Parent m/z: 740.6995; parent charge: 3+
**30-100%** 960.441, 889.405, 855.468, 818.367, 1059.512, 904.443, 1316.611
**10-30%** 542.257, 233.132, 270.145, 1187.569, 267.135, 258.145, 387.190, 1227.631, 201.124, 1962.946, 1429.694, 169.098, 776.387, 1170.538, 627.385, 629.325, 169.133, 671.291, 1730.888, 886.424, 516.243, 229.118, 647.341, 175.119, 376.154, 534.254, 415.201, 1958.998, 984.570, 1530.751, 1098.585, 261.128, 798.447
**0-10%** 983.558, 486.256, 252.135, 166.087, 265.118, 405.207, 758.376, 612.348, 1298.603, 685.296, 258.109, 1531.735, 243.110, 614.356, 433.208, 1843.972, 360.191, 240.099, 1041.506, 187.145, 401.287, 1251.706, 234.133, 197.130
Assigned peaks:
  542.257 y4
  818.367 y6
  889.405 y7
  960.441 y8
  1059.512 y9
  1187.569 y10
  1316.611 y11
  1429.694 y12
  1530.751 y13
  1962.946 y17
  258.145 b3
  387.190 y3-18
  1041.506 y9-18
  1170.538 y10-17
  1298.603 y11-18
  169.098 int. PA
  240.099 int. EQ-18
  252.135 int. PAT-18
  258.109 int. EQ
  265.118 int. TY
  270.145 int. PAT
  433.208 int. PATY
  534.254 int. PATYT
  647.341 int. PATYTL
Ranked matches:
1) SGIPATYTLEQVAAFEHEEK: 99%
Mods: none | Formula: C99H150N24O34 | Theoretical neutral mass: 2219.0746 Da | Mass error: +0.9 ppm | Intensity explained: 51% | Bond coverage: 10 of 19 | Protein match: Protein arginine N-methyltransferase 2 (RMT2, Q03305) | Residues whose order the peaks leave open: S1-I3, P4-Y7, F15-E16, H17-K20

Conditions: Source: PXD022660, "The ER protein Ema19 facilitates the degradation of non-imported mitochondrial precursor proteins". The study covers Chlamydomonas reinhardtii and Saccharomyces cerevisiae. Yeast grown in full glucose medium, glass-bead lysis, GFP-Trap pull-down, on-bead trypsin digest, C18 stage tips; 30 cm C18 column, 90 min gradient, Q Exactive HF, data-dependent top15 HCD. Conditions of this sample: material: cell lysate; medium: full medium with 2% glucose; extract: GFP-Trap co-immunoprecipitation, on-bead tryptic digest. The proteins had been digested by trypsin. Measured on Q Exactive HF. The peak lists were processed by MaxQuant, which moves fragments of known charge to their 1+ m/z.